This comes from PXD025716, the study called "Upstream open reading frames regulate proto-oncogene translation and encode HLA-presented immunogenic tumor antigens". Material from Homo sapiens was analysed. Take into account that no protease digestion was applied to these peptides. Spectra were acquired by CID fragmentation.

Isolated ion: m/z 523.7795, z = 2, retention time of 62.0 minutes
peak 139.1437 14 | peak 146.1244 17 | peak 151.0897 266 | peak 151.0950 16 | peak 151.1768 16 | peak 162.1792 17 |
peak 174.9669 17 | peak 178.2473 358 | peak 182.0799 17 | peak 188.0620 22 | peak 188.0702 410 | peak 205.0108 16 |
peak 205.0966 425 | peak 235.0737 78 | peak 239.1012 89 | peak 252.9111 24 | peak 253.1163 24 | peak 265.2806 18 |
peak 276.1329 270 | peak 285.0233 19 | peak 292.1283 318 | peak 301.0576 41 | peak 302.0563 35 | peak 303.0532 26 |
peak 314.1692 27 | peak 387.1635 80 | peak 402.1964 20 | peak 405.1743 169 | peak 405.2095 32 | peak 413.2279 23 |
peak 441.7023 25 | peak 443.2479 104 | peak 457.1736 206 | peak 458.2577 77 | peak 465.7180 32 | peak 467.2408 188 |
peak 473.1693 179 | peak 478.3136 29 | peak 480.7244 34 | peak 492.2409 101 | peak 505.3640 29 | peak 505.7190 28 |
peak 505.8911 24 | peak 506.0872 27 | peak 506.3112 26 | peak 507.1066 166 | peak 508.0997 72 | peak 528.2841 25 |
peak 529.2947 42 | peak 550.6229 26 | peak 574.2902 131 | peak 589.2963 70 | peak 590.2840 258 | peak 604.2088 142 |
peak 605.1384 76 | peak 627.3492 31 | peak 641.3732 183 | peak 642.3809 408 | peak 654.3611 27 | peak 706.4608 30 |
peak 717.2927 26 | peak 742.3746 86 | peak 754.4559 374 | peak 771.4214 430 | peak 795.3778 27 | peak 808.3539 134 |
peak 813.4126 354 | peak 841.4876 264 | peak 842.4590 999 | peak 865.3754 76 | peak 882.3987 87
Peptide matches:
  KSLEALEAW [99%]
Theoretical neutral mass: 1045.5444 Da
Intensity explained: 39%
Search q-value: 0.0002
Species: Homo sapiens
Residues whose order the peaks leave open: K1-E4
What each peak is:
y1	205.10
y2	276.13
int(LEA)	314.17
y3-H2O	387.16
y3	405.17
b4	458.26
b5	529.29
y5	589.30
b6	642.38
b7	771.42
y7-H2O	813.41
b8	842.46
Probably mixed in: VTEIMSM(+15.99)GY [z=2] - y1 182.08, y2 239.10, b4 443.25, y4 473.17, b5 574.29, y5 604.21, y6 717.29, b7 808.35, b8 865.38